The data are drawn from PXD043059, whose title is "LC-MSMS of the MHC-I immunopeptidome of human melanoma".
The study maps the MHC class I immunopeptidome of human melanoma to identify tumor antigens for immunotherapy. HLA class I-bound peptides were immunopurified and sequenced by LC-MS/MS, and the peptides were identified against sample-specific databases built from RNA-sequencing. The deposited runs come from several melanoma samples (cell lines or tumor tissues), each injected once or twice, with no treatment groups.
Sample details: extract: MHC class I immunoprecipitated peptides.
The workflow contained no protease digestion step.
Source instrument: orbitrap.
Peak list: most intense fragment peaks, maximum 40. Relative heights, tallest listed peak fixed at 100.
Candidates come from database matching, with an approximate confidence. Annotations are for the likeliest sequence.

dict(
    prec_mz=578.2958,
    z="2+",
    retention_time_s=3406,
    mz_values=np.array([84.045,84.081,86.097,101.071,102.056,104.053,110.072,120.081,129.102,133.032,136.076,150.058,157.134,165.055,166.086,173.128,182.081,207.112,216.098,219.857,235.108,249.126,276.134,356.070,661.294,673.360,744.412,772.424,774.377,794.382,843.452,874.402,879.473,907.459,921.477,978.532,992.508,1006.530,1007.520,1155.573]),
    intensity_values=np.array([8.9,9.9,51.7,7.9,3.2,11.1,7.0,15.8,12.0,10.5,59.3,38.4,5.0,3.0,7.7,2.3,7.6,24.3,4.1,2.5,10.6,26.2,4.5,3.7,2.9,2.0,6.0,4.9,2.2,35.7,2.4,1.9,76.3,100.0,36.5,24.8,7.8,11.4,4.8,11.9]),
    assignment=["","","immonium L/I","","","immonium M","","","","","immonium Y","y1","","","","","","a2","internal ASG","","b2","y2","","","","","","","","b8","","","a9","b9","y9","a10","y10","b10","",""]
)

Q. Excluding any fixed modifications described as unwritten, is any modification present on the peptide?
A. No modification to report.

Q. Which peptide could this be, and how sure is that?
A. {"YASGRTTGIVM": "firm"}

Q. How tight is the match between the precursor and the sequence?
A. The theoretical value, m/z 578.2950, yields a relative error of +1.4 ppm.

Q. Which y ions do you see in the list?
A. y1, y2, y9 and y10.